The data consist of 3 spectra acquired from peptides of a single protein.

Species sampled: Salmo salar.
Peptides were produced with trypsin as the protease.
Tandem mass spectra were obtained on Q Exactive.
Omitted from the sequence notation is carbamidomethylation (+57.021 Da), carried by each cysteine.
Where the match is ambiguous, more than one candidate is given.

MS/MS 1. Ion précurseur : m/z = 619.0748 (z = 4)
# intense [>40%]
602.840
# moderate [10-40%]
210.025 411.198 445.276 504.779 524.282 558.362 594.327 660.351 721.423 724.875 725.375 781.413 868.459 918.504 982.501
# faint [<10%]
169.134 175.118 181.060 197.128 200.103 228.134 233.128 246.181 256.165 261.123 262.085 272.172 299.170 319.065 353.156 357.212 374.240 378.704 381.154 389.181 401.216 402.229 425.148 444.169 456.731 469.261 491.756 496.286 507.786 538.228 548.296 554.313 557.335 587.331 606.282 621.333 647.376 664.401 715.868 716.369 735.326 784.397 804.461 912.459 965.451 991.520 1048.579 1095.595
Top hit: ATTHIPYQLEDPVACLHVRPR
Match confidence: firm
Matched peaks:
169.134 → int(PV-CO)
175.118 → y1
197.128 → int(PV)
233.128 → int(PY-CO)
261.123 → int(PY)
272.172 → y2
389.181 → int(PYQ)
402.229 → y10+++
411.198 → b4
456.731 → b8++
469.261 → y7++
496.286 → a5
504.779 → y8++
524.282 → b5
554.313 → y9++
594.327 → y10-NH3++
602.840 → y10++
621.333 → b6
647.376 → y5-NH3
660.351 → y11++
664.401 → y5
715.868 → y12-H2O++
716.369 → y12-NH3++
724.875 → y12++
725.375 → y12++ isotope
781.413 → y13++
784.397 → b7
912.459 → b8
965.451 → b17-NH3++
991.520 → y8-NH3
Likely interfering peptide: AALNM[Oxidation]YIAQVK (2+, m/z 619.33): y2 246.181, b3 256.165, y3 374.240, y4 445.276, y5 558.362, y6 721.423, y7 868.459, y8 982.501

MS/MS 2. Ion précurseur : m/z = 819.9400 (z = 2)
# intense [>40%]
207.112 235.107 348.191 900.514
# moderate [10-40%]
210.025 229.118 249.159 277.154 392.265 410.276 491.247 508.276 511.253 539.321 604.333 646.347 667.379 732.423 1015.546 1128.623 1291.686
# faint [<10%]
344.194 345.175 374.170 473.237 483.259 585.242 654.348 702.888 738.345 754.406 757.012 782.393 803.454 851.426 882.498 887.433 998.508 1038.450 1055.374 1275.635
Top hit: SFIYIDPAKIEQSK
Match confidence: firm
Matched peaks:
207.112 → a2
229.118 → int(ID)
235.107 → b2
249.159 → int(IY-CO)
277.154 → int(IY)
344.194 → y3-H2O
345.175 → y3-NH3
348.191 → b3
410.276 → int(PAKI)
473.237 → y4-H2O
483.259 → a4
491.247 → y4
508.276 → y9++
511.253 → b4
539.321 → int(PAKIE)
604.333 → y5
646.347 → y11++
667.379 → int(PAKIEQ)
702.888 → y12++
732.423 → y6
803.454 → y7
882.498 → y8-H2O
900.514 → y8
998.508 → y9-NH3
1015.546 → y9
1128.623 → y10
1291.686 → y11

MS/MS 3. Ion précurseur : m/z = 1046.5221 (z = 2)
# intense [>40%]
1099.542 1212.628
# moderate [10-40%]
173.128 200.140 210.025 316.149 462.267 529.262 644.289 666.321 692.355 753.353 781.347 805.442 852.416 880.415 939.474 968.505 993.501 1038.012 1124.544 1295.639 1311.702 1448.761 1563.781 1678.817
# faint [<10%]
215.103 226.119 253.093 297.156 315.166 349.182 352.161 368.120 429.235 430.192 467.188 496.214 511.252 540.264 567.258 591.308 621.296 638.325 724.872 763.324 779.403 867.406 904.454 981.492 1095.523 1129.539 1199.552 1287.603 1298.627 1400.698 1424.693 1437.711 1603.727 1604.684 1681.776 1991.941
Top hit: VDAKDDHVLMYLTELSSR
Match confidence: firm
Matched peaks:
200.140 → int(AK)
215.103 → b2
253.093 → int(DH)
315.166 → int(DAK)
349.182 → y3
352.161 → int(DHV)
368.120 → int(DDH)
430.192 → int(DAKD)
462.267 → y4
467.188 → int(DDHV)
496.214 → int(KDDH)
511.252 → b5-H2O
529.262 → b5
591.308 → y5
644.289 → b6
692.355 → y6
753.353 → a7
781.347 → b7
805.442 → y7
852.416 → a8
880.415 → b8
939.474 → y16++
968.505 → y8
993.501 → b9
1038.012 → prec-NH3++
1099.542 → y9
1124.544 → b10
1212.628 → y10
1287.603 → b11
1311.702 → y11
1400.698 → b12
1448.761 → y12
1563.781 → y13
1678.817 → y14

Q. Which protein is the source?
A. Alpha-2-macroglobulin (LOC106580921, A0A1S3NRT6).

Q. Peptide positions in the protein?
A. ATTHIPYQLEDPVACLHVRPR (642-662), SFIYIDPAKIEQSK (1065-1078), VDAKDDHVLMYLTELSSR (1400-1417).

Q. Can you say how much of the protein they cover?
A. The peptides cover 53 of the 1461 residues, i.e. 4%.